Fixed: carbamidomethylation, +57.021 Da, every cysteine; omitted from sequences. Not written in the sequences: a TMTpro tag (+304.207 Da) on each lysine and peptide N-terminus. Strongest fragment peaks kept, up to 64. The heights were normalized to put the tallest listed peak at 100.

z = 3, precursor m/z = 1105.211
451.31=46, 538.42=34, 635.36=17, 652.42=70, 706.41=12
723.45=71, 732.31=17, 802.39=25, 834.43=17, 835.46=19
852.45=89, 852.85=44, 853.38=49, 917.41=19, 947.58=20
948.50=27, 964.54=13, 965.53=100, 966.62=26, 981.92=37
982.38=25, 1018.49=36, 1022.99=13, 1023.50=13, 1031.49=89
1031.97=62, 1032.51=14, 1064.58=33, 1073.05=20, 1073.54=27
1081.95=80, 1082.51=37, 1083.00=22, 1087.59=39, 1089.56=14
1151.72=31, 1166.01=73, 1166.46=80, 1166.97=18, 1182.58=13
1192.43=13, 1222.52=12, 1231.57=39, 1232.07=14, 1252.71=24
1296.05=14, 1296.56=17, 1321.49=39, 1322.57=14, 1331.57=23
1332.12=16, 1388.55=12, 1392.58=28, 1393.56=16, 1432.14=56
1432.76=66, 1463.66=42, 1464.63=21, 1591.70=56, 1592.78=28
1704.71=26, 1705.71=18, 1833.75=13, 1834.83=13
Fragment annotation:
965.53  y6
1031.49  b16^2
852.45  y5
1081.95  b17^2
1166.01  b19-18^2
723.45  y4
652.42  y3
1591.70  b12
1432.14  b24^2
451.31  y1
852.85  b13^2
1463.66  b11
1321.49  b9
1231.57  b20^2
981.92  b15^2
1018.49  b6
538.42  y2
1064.58  y7
1151.72  y8
1592.78  b12 13C
1392.58  b10
948.50  y6-17
1704.71  b13
966.62  y6 13C
802.39  b4
1252.71  y9
1331.57  b22^2
1464.63  b11 13C
1073.05  b17-18^2
947.58  y6-18
917.41  b14^2
835.46  y5-17
1705.71  b13 13C
1296.56  b21^2
635.36  y3-17
834.43  y5-18
1393.56  b10 13C
1322.57  b9 13C
1834.83  b14 13C
1833.75  b14
1192.43  b8
706.41  y4-17
1388.55  b23^2
1222.52  b20-18^2
Candidate sequences:
#1 CSSYSESSEAAQLEEVTSVLEANSK (0.99)
Modified residues: only the fixed ones
Theoretical neutral mass: 3312.6164 Da
Share of listed intensity explained: 73%
Backbone bonds with an ion: 19 of 24
Protein: Wings apart-like protein homolog (WAPL, Q7Z5K2)

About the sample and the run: The analysed material came from Homo sapiens. Ramos cells treated with competitors (50 µM, 3 h) then alkyne probes (10 µM, 1 h); lysate click-conjugated to biotin-azide, streptavidin-enriched, on-bead trypsin digest, TMT labelled, fractionated; C18 nanoLC, Orbitrap MS3-based TMT quantification. The sample: strain: Ramos; material: cells; extract: streptavidin enrichment of probe-labelled proteins (protein-directed ABPP); method: TMT multiplex, MS3, Orbitrap; multiplexed conditions: DMSO or competitors FWG-1A, FWG-1B, FWG-2A, FWG-2B (50 µM, 3 h) followed by alkyne probes FWG-3A, FWG-3B, FWG-4A, FWG-4B (10 µM, 1 h); fraction: 05. Cleaved with trypsin. Method used for fragmentation: CID. Low-resolution MS/MS; allow 0.5 m/z on fragment masses.